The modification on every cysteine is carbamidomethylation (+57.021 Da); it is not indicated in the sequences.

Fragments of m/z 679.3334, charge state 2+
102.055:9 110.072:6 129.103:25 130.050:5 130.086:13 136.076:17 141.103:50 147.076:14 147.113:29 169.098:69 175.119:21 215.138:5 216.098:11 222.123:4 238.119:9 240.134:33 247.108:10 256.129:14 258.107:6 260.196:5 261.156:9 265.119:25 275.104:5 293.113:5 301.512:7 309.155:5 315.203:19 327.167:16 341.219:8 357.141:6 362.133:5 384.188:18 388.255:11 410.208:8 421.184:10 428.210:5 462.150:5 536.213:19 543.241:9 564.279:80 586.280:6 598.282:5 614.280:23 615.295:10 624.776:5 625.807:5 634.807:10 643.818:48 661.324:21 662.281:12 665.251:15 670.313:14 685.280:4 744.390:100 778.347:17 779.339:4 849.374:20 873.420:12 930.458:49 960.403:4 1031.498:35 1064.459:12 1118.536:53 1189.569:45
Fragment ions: 147.113 is y1, 260.196 is y2, 388.255 is y3, 744.390 is y7, 930.458 is y9, 1031.498 is y10, 1118.536 is y11, 1189.569 is y12, 643.818 is y13(2+), 169.098 is b2, 240.134 is b3, 327.167 is b4, 428.210 is b5, 614.280 is b7, 129.103 is y1-18, 130.086 is y1-17, 586.280 is y12-18(2+), 634.807 is y13-18(2+), 222.123 is b3-18, 309.155 is b4-18, 410.208 is b5-18, 141.103 is a2, 238.119 is int(PAS-18), 256.129 is int(PAS), 357.141 is int(PSGD), 543.241 is int(PASTGE), 598.282 is int(PSGDQL), 102.055 is E immonium
Match: APASTGEPSGDQLK
Estimated confidence: 99%
Also possible: none
Modifications: none; Chemical formula: C56H92N16O23; Theoretical neutral mass: 1356.6521 Da; Precursor error: +0.1 ppm; Intensity explained: 60%; Protein: Synuclein alpha interacting protein (SNCAIP, A0A8V0X1S5); Position in protein: 835-848

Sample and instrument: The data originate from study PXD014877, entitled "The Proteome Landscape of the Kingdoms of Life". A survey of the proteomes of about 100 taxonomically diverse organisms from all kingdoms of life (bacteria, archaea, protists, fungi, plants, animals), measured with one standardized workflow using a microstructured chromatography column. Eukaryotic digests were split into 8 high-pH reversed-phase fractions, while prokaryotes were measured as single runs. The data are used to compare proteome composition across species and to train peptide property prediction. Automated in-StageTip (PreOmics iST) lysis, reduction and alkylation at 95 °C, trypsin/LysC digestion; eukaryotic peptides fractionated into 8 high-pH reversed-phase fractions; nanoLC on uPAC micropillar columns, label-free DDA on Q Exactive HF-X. The peptides result from digestion with trypsin. MS/MS fragmentation: HCD.